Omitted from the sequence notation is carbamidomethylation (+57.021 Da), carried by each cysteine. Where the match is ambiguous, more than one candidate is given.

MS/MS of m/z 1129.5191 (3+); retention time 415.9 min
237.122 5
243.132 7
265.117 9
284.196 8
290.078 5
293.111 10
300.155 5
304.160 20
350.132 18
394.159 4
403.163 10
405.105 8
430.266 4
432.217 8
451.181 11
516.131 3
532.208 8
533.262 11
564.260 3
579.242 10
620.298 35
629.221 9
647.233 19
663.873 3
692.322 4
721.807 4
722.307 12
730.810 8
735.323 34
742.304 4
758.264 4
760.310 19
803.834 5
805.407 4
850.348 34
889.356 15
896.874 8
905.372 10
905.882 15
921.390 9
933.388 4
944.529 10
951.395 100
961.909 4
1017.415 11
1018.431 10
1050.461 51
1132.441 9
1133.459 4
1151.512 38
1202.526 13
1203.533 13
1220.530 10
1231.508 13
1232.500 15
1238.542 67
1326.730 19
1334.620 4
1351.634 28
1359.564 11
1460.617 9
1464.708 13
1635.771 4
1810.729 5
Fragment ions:
304.160: y2 +ER
432.217: y3 +Q
533.262: y4 +T
620.298: y5 +S
735.323: y6 +D
850.348: y7 +D
951.395: y8 +T
1050.461: y9 +V
1151.512: y10 +T
1238.542: y11 +S
1351.634: y12 +L
1464.708: y13 +L
243.132: b2 +LE
403.163: b3 +C
532.208: b4 +E
647.233: b5 +D
760.310: b6 +L
889.356: b7 +E
1017.415: b8 +Q
1132.441: b9 +D
1231.508: b10 +V
1359.564: b11 +Q
1460.617: b12 +T
933.388: y8-H2O
1220.530: y11-H2O
629.221: b5-H2O
742.304: b6-H2O
237.122: int. TY-CO
265.117: int. TY
284.196: int. GLL
290.078: int. EC
293.111: int. YE
300.155: int. EGL
350.132: int. YEG
394.159: int. TYE
405.105: int. CED
451.181: int. TYEG
Candidate peptides: {"LECEDLEQDVQTYEGLLLSTVTDDSTQER": "99%"}
Elemental formula: C140H224N36O59S
Error: -0.0 ppm
Intensity explained: 77%
Bond coverage: 23 of 28
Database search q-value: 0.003
Protein: eIF3a PCI domain-containing protein (TRIADDRAFT_50583, B3S2S1)
Specificity: one end was not made by the enzyme

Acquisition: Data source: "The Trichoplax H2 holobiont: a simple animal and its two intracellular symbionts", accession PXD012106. Biological source: Trichoplax sp. H2. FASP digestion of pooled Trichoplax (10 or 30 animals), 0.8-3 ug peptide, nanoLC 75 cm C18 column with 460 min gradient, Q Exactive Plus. Sample details: material: whole animals. The peptides result from digestion with trypsin. The peptide ions were fragmented by HCD.